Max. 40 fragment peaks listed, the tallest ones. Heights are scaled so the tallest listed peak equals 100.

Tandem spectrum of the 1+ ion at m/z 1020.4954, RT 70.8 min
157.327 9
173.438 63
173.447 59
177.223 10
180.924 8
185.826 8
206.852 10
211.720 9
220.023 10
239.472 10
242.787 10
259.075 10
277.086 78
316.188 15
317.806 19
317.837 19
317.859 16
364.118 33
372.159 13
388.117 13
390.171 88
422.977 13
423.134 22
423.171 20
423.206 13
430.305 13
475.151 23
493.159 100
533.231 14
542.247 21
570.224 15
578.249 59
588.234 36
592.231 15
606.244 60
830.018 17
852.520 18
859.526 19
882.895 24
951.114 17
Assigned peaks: {"316.188": "y3 +PSI", "364.118": "b3 +SEM(ox)", "493.159": "b4 +E", "606.244": "b5 +L", "475.151": "b4-H2O", "542.247": "b5-CH4SO", "588.234": "b5-H2O", "578.249": "a5", "372.159": "int M(ox)EL-H2O", "390.171": "int M(ox)EL"}
Peptide call: SEM(ox)ELVPSI
P(correct): 0.99
Elemental formula: C43H73N9O17S
Monoisotopic mass: 1019.4845 Da
Bonds covered: 4 of 8
Observed mass: 1019.488 Da

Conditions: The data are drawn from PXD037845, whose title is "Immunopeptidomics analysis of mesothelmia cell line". Sample species: Homo sapiens. Protease digestion: not performed. MS used: Orbitrap Fusion.